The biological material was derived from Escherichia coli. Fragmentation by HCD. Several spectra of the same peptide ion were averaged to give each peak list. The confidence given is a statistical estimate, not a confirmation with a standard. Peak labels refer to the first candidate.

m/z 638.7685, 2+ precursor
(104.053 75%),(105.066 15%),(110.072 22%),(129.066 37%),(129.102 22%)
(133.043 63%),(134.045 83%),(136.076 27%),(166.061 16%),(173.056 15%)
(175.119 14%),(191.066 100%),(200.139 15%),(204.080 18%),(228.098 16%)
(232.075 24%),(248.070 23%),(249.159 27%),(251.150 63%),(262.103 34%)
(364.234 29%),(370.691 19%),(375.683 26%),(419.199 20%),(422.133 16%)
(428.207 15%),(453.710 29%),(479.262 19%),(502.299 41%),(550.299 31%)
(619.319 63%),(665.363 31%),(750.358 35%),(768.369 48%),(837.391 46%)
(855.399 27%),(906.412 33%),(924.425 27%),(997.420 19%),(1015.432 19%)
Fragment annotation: [(104.05, "imm(M)"), (110.07, "imm(H)"), (129.07, "int(AG)"), (133.04, "imm(C(cam))"), (134.05, "y1"), (173.06, "y2-H2O"), (191.07, "y2"), (204.08, "int(C[+57.0215]A-CO)"), (232.08, "int(C[+57.0215]A)"), (248.07, "int(SC[+57.0215])"), (251.15, "b2"), (262.10, "y3"), (364.23, "b3"), (375.68, "b7-H2O++"), (419.20, "b8-H2O++"), (422.13, "y4"), (428.21, "b8++"), (479.26, "b4"), (550.30, "b5"), (619.32, "b6-H2O"), (750.36, "b7-H2O"), (768.37, "b7"), (837.39, "b8-H2O"), (855.40, "b8"), (997.42, "b9-H2O"), (1015.43, "b9")]
Plausible peptides:
* IHLDASMSC[+57.0215]AGD (99%)
Formula: C50H81N15O20S2 | Calculated mass: 1275.5224 Da | Matched intensity: 74% | Protein match: D-tagatose-1,6-bisphosphate aldolase subunit GatZ (gatZ, P0C8J8) | Position in protein: 121-132 | Protein's organism: Escherichia coli